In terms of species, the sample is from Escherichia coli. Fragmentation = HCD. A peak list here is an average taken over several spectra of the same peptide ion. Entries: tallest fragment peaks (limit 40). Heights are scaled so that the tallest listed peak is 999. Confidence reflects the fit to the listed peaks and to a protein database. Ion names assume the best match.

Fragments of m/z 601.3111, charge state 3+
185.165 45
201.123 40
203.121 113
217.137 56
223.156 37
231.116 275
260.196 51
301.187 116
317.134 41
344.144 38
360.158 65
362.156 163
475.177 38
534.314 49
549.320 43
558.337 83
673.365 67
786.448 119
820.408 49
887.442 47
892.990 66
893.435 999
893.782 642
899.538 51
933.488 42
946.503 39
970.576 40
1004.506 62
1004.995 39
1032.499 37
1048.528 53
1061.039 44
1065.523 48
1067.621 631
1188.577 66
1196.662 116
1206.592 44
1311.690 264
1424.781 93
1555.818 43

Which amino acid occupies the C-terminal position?
That is arginine (R).

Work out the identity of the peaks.
y5 (558.337); y6 (673.365); y7 (786.448); y8 (899.538); y9 (970.576); y10 (1067.621); y10++ (534.314); y11 (1196.662); y12 (1311.690); y13 (1424.781); b2 (231.116); a2 (203.121)

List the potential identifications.
VMM[Oxidation]IDEPAILDQAIAR [0.85] / VM[Oxidation]MIDEPAILDQAIAR [0.15]

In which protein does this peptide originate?
Sugar phosphatase YidA (yidA, P0A8Y5), residues 154 to 169.